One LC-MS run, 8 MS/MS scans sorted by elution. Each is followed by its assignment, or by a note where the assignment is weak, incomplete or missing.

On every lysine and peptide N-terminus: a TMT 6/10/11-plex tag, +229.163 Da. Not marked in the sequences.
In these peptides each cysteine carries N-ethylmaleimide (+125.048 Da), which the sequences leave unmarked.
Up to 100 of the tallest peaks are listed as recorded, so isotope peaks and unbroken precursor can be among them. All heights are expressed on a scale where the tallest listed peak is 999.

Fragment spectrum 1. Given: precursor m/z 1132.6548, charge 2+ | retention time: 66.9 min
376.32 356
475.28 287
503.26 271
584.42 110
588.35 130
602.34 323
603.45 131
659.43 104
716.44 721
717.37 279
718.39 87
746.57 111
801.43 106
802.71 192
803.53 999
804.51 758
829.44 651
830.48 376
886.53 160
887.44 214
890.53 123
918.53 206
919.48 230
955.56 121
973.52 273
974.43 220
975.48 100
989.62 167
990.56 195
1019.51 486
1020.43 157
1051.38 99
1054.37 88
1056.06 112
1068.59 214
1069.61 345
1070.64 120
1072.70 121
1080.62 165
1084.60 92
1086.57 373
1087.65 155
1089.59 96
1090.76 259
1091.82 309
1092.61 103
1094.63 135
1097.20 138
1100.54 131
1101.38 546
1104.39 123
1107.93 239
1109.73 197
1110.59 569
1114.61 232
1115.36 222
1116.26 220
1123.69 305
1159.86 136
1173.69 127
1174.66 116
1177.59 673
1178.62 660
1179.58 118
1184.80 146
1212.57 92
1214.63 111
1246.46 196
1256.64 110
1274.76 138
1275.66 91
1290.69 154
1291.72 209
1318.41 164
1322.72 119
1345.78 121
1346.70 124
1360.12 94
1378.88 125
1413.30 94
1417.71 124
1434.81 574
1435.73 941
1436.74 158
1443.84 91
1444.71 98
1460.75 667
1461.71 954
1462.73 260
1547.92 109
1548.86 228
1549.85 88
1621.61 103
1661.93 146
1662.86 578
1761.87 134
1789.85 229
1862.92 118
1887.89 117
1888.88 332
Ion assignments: 376.32 = y1 | 475.28 = y2 or a3 | 503.26 = b3 | 584.42 = b4-H2O | 588.35 = y3 | 602.34 = b4 | 603.45 = b4 isotope | 659.43 = y4 | 716.44 = b5 | 717.37 = b5 isotope | 746.57 = y5 | 801.43 = a6 | 803.53 = y6 | 829.44 = b6 | 830.48 = b6 isotope | 886.53 = b7 | 918.53 = y7 | 955.56 = b8-H2O | 973.52 = b8 | 989.62 = y8 | 1068.59 = b9-H2O | 1069.61 = b9-NH3 | 1070.64 = b9-NH3 isotope | 1086.57 = b9 | 1087.65 = b9 isotope | 1173.69 = b10 | 1174.66 = b10 isotope | 1177.59 = y10 | 1256.64 = b11-H2O | 1274.76 = b11 | 1275.66 = b11 isotope | 1290.69 = y11 | 1345.78 = b12 | 1346.70 = b12 isotope | 1417.71 = y13-NH3 | 1434.81 = y13 | 1460.75 = b13 | 1547.92 = y14 | 1661.93 = y15 | 1887.89 = b18
Hits:
  ATTVNIGSISTADGSALVK selected as M+1 (0.99)
Formula: C92[13C]8H173N23[15N]2O33
Calculated monoisotopic mass: 2262.2837 Da
Share of listed intensity explained: 43%
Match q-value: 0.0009
Taxon: Mus musculus

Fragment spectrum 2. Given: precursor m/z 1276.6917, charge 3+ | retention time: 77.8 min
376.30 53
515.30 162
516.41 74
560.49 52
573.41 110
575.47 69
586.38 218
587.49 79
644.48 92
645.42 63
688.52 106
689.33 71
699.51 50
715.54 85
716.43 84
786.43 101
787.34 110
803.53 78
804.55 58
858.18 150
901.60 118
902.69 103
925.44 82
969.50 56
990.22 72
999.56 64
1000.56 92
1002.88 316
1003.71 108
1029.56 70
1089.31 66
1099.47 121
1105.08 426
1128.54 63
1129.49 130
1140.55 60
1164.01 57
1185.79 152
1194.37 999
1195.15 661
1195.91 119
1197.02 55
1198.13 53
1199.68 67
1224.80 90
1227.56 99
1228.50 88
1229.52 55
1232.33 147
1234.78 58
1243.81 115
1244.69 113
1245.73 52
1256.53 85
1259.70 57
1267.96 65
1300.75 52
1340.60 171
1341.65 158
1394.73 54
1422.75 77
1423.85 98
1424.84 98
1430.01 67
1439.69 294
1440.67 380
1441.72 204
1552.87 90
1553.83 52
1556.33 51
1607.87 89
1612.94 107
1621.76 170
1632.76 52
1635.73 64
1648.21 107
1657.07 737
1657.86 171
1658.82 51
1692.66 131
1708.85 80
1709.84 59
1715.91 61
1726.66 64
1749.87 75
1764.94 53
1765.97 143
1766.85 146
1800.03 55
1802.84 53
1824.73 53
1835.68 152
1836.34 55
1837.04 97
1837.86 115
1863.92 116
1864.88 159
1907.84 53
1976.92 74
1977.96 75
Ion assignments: 376.30 = y1 | 515.30 = b3 | 516.41 = b3 isotope | 586.38 = y3 | 587.49 = y3 isotope | 699.51 = y4 | 858.18 = y11++ | 901.60 = y6 | 969.50 = b7 | 1002.88 = y14++ | 1105.08 = b19++ | 1194.37 = y18++ | 1227.56 = b9 | 1228.50 = b9 isotope | 1234.78 = y19-H2O++ | 1243.81 = y19++ | 1340.60 = b10 | 1341.65 = b10 isotope | 1439.69 = b11 | 1607.87 = y25++
Hits:
  DVAPPMEEEIVPGNDTTSPKETETTLPIK selected as M+2 (0.55)
  DVAPPMEEEIVPGN[Deamidated]DTTSPKETETTLPIK selected as M+1 (0.35)
Deamidation and a 13C precursor both add about 1 Da.
Taxon: Mus musculus

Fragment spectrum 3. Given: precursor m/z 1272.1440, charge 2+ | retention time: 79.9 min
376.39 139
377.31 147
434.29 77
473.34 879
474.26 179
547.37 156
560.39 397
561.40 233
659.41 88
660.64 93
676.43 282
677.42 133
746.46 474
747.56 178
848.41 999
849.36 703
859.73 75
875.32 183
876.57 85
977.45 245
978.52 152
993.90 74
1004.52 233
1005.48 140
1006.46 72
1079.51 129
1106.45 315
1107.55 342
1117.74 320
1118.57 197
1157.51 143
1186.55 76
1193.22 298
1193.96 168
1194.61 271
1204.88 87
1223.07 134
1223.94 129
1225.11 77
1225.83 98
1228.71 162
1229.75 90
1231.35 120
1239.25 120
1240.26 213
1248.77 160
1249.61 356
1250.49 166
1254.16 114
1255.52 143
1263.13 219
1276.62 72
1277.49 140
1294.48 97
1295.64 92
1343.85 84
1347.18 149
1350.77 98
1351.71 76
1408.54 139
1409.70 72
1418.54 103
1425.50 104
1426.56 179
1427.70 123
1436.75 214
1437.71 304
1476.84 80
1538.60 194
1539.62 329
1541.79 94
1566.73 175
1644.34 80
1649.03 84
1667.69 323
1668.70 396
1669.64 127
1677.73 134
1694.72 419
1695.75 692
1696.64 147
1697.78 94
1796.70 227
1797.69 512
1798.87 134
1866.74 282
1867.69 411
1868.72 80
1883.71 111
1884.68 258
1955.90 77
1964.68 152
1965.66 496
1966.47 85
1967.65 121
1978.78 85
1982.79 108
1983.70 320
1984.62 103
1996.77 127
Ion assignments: 376.39 = y1 | 377.31 = b1 | 434.29 = b2 | 473.34 = y2 | 474.26 = y2 isotope | 547.37 = b3 | 560.39 = y3 | 659.41 = y4 | 676.43 = b4 | 677.42 = b4 isotope | 746.46 = y5 | 747.56 = y5 isotope | 848.41 = b6 | 849.36 = b6 isotope | 875.32 = y6 | 977.45 = b7 | 978.52 = b7 isotope | 1004.52 = y7 | 1005.48 = y7 isotope | 1106.45 = b8 | 1117.74 = y8 | 1118.57 = y8 isotope | 1248.77 = y9 | 1276.62 = b10-H2O | 1294.48 = b10 | 1295.64 = b10 isotope | 1425.50 = b11 | 1436.75 = y11 | 1538.60 = b12 | 1667.69 = b13 | 1668.70 = b13 isotope | 1677.73 = y13-NH3 | 1694.72 = y13 | 1796.70 = b14 | 1866.74 = y15 | 1883.71 = b15 | 1978.78 = y16-NH3 | 1982.79 = b16
Hits:
  FGLEGDEESTMLEESVSPK selected as M+1 (0.99)
Formula: C104[13C]8H178N22[15N]2O40S
Calculated monoisotopic mass: 2541.2562 Da
Share of listed intensity explained: 48%
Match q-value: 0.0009
Taxon: Mus musculus

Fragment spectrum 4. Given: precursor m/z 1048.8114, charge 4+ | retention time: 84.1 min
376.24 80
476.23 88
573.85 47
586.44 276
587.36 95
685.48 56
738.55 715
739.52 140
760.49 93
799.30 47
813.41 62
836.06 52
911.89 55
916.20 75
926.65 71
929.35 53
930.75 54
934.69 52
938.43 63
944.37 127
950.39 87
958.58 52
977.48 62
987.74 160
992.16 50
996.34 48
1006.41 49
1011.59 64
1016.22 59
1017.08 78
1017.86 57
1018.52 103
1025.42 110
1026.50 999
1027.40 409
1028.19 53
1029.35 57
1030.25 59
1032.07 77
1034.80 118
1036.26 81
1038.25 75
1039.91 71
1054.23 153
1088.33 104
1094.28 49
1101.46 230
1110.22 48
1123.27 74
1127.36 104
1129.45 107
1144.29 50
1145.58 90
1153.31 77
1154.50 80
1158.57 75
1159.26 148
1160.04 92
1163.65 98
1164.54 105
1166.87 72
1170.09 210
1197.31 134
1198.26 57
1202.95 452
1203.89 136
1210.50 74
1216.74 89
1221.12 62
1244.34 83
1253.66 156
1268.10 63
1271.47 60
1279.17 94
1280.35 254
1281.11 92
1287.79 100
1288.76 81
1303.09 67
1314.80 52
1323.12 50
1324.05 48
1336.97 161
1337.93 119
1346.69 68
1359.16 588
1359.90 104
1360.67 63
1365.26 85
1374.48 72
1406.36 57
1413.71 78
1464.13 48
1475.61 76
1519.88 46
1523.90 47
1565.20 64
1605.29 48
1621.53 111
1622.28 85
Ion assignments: 376.24 = y1 | 586.44 = y3 | 587.36 = y3 isotope | 685.48 = y4 | 738.55 = b11++ | 760.49 = y11++ | 813.41 = y5 | 950.39 = y6 | 958.58 = b6-NH3 | 987.74 = b16++ | 1054.23 = y26+++ | 1145.58 = b8 | 1153.31 = y18++ | 1158.57 = b19++ | 1202.95 = b30+++ | 1244.34 = y20-H2O++ | 1253.66 = y20++ | 1280.35 = b21++ | 1336.97 = b22++ | 1359.16 = y22++ | 1519.88 = y11 | 1523.90 = y25++ | 1621.53 = b27++
Hits:
  LRGQYQGLSQDPNSLSNLDQDLPNNMIHQVPIK selected as M+1 (0.45)
  LRGQYQGLSQDPN[Deamidated]SLSNLDQDLPNNMIHQVPIK (0.25)
  LRGQYQGLSQDPNSLSN[Deamidated]LDQDLPNNMIHQVPIK (0.25)
Deamidation and a 13C precursor both add about 1 Da.
Taxon: Mus musculus

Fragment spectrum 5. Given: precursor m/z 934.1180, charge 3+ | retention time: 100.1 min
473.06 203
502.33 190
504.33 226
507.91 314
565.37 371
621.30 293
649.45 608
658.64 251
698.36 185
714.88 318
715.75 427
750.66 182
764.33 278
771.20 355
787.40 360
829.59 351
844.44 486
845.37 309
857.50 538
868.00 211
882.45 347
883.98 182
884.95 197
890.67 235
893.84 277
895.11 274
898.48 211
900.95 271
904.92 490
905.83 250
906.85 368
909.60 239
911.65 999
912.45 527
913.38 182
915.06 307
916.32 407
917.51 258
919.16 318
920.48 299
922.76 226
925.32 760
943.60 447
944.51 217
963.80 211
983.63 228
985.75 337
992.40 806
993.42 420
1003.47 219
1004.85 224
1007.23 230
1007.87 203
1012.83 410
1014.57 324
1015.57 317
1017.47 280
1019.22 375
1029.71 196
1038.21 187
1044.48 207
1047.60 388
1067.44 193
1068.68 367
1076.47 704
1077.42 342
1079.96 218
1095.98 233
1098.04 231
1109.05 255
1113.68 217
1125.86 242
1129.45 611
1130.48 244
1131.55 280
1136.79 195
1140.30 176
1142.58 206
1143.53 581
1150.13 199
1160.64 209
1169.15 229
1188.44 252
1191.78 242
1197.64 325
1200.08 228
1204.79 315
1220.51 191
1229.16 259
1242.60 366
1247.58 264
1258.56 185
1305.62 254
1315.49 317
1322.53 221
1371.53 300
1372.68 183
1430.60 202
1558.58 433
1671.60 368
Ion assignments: 502.33 = y4 | 504.33 = b2 | 565.37 = y8++ | 649.45 = y5 | 658.64 = y10++ | 715.75 = y11++ | 764.33 = y6 | 787.40 = b4 | 829.59 = y13++ | 844.44 = b5 | 845.37 = b5 isotope | 893.84 = y14++ | 904.92 = b14++ | 943.60 = b6 | 944.51 = b6 isotope | 992.40 = y7 | 993.42 = y7 isotope | 1007.87 = y17++ | 1014.57 = b7 | 1019.22 = b15++ | 1067.44 = b16-H2O++ | 1076.47 = b16++ | 1129.45 = y8 | 1130.48 = y8 isotope | 1143.53 = b8 | 1150.13 = b17++ | 1242.60 = b9 | 1258.56 = y9 | 1315.49 = y10 | 1371.53 = b10 | 1372.68 = b10 isotope | 1558.58 = y12 | 1671.60 = b13
Hits:
  Q[Ammonia-loss]YPWGVAEVENGEHCDFTILR (0.70)

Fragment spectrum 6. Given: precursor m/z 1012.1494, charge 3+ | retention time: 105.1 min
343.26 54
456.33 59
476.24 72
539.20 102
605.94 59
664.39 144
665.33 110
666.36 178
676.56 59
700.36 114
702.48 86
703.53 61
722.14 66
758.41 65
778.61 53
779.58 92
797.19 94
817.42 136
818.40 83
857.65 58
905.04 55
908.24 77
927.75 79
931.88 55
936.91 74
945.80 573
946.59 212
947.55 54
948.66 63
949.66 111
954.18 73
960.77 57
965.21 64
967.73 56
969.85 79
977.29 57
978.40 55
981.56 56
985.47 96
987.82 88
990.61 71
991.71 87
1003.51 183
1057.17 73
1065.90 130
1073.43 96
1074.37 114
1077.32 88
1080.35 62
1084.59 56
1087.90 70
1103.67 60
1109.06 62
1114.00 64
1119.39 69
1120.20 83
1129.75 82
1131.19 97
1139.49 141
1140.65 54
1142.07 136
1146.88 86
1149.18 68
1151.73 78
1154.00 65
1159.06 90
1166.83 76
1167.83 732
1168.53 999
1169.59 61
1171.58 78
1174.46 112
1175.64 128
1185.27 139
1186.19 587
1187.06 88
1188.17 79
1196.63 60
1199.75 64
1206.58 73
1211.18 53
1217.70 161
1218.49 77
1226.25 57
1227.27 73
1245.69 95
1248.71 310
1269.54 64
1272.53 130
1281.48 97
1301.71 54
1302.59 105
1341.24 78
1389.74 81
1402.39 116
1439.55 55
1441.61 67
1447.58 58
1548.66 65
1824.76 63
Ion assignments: 664.39 = y5 | 797.19 = y14++ | 1065.90 = b16++ | 1109.06 = y19++ | 1129.75 = b17++ | 1166.83 = y20++ | 1175.64 = b6 | 1186.19 = b18++ | 1272.53 = b7 | 1301.71 = y11
Hits:
  YFYDQ[Deamidated]CPAVAGYGPIEQLPDYNR (0.30)
  YFYDQCPAVAGYGPIEQ[Deamidated]LPDYNR (0.15)
The peaks do not settle the modification site.

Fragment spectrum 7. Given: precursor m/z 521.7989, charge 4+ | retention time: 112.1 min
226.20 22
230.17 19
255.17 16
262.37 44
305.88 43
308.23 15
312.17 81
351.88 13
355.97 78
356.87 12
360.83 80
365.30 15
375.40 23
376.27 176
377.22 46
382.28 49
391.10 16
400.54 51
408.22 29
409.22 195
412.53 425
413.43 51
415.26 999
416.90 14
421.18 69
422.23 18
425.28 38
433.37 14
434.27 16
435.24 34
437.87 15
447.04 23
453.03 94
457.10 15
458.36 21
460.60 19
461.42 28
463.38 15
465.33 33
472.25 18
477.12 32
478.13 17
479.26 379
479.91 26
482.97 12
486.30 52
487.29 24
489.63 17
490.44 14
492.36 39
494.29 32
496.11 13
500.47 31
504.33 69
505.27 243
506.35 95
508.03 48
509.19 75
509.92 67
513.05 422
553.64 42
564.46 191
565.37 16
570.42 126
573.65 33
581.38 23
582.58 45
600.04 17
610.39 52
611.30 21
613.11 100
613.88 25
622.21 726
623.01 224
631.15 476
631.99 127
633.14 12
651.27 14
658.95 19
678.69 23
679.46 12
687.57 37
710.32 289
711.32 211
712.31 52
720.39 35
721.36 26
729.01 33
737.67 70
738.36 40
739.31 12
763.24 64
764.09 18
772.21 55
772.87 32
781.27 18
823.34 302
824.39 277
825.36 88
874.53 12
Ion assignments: 376.27 = y1 | 505.27 = y2-H2O | 506.35 = y2-H2O isotope | 581.38 = b3 | 610.39 = y3 | 611.30 = y3 isotope | 631.15 = y10++ | 710.32 = b4 | 823.34 = b5
Hits:
  FGFELPQGPLGTSFK selected as M+1 (0.99)
Formula: C94[13C]8H153N19[15N]2O25
Calculated monoisotopic mass: 2082.1556 Da
Share of listed intensity explained: 19%
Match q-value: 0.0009
Taxon: Mus musculus

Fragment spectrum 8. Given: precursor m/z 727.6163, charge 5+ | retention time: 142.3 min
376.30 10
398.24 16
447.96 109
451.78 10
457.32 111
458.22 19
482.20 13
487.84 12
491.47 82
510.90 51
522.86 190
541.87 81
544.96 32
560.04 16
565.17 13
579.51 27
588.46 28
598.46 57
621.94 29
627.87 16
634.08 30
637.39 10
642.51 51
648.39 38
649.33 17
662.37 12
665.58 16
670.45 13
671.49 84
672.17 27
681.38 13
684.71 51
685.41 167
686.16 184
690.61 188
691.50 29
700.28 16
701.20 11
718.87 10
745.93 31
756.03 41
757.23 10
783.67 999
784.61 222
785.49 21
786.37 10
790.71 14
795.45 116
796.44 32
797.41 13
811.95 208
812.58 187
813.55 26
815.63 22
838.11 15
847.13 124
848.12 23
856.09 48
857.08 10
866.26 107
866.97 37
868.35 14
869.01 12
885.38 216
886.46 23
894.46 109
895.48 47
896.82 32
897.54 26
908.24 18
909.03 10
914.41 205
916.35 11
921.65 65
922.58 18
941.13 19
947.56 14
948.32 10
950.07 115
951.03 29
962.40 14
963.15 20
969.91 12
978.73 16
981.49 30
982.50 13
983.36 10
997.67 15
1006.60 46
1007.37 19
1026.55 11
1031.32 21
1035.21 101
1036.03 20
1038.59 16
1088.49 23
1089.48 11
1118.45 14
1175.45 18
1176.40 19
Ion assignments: 447.96 = b6++ | 457.32 = a3 | 491.47 = b7++ | 544.96 = y6++ | 648.39 = b4 | 649.33 = b4 isotope | 685.41 = y16+++ or y9++ | 783.67 = y11++ | 795.45 = b5 | 796.44 = b5 isotope | 811.95 = y12++ | 847.13 = b13++ | 894.46 = b6 | 895.48 = b6 isotope | 981.49 = b7 | 982.50 = b7 isotope
Hits:
  VVGYFVSGCDPTIM[Oxidation]GIGPVPAINGALKK selected as M+2 (0.85)
  VVGYFVSGCDP[Oxidation]TIMGIGPVPAINGALKK selected as M+2 (0.05)
  VVGYFVSGCDPTIM[Oxidation]GIGPVPAIN[Deamidated]GALKK selected as M+1 (0.05)
Formula: C158[13C]12H274N35[15N]3O44S2
Calculated monoisotopic mass: 3631.0126 Da
Share of listed intensity explained: 40%
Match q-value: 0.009
Taxon: Mus musculus

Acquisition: Origin (species): Mus musculus. Tissue homogenized with TCEP and iodoacetamide or NEM alkylation, LysC/trypsin digestion, C18 SPE; nanoLC C18 180 min gradient, data-dependent MS/MS on Orbitrap (Fusion/Velos), some experiments with TMT SPS-MS3 quantitation. Protease used: trypsin. Fragmentation: CID; instrument: LTQ Orbitrap Velos. Expect fragment mass errors of up to 0.5 m/z.